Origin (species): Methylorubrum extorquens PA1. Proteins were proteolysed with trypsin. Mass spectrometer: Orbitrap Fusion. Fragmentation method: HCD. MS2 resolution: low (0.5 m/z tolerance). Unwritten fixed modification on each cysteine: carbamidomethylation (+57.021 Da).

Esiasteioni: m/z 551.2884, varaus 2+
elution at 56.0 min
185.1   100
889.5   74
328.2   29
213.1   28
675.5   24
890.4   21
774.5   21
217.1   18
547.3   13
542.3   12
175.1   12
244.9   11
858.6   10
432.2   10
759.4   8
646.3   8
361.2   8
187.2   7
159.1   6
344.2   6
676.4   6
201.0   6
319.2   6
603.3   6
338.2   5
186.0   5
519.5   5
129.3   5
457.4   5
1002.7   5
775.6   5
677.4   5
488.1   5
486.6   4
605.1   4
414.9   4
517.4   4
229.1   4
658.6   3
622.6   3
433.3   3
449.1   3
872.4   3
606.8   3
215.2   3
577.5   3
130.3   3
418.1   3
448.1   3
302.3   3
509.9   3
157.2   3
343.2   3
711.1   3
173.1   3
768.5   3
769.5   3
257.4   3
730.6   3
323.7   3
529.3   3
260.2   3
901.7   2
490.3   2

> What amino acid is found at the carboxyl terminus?
R (arginine).

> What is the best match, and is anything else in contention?
VIDVQDAWR [99%]

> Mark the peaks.
* 159.1 = imm W
* 175.1 = y1
* 185.1 = a2
* 213.1 = b2
* 328.2 = b3
* 343.2 = y2-H2O
* 344.2 = y2-NH3
* 361.2 = y2
* 432.2 = y3
* 433.3 = y3 13C
* 529.3 = y4-H2O
* 542.3 = precursor-H2O(2+)
* 547.3 = y4
* 675.5 = y5
* 676.4 = y5 13C
* 774.5 = y6
* 775.6 = y6 13C
* 872.4 = y7-NH3
* 889.5 = y7
* 890.4 = y7 13C

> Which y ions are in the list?
y1, y2, y3, y4, y5, y6 and y7.